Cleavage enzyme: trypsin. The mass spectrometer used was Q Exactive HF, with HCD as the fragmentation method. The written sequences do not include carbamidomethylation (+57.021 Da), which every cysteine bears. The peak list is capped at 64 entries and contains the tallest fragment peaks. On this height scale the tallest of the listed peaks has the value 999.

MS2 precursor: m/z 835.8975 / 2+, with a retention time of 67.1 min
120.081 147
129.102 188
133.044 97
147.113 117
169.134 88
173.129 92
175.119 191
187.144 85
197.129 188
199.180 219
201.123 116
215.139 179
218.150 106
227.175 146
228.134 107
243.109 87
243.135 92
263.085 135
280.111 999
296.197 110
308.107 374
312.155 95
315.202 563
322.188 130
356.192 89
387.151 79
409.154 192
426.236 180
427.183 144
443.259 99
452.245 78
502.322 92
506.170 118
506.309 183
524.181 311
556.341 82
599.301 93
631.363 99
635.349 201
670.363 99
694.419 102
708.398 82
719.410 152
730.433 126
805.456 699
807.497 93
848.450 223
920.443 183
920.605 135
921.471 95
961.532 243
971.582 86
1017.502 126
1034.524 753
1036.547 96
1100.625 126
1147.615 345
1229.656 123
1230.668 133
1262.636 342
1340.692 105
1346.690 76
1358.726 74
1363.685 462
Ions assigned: y1 at 175.119 | y2 at 322.188 | y4 at 506.309 | y5 at 635.349 | y7 at 805.456 | y9 at 1034.524 | y10 at 1147.615 | y11 at 1262.636 | y12 at 1363.685 | b2 at 308.107 | b3 at 409.154 | b4 at 524.181 | y9-NH3 at 1017.502 | b4-H2O at 506.170 | a1 at 133.044 | a2 at 280.111 | internal IE-CO at 215.139 | internal IN at 228.134 | internal IE at 243.135 | imm F at 120.081
Match: CFTDINDGIEALFR
Assignment confidence: 0.99
Could also be: -
PTMs: only the fixed ones | Calculated mass: 1669.7770 Da | Intensity explained: 51% | Cleavages seen: 9 of 13 | Observed mass: 1669.780 Da | Residues whose order the peaks leave open: C1-F2, N6-D7, G8-I9, A11-L12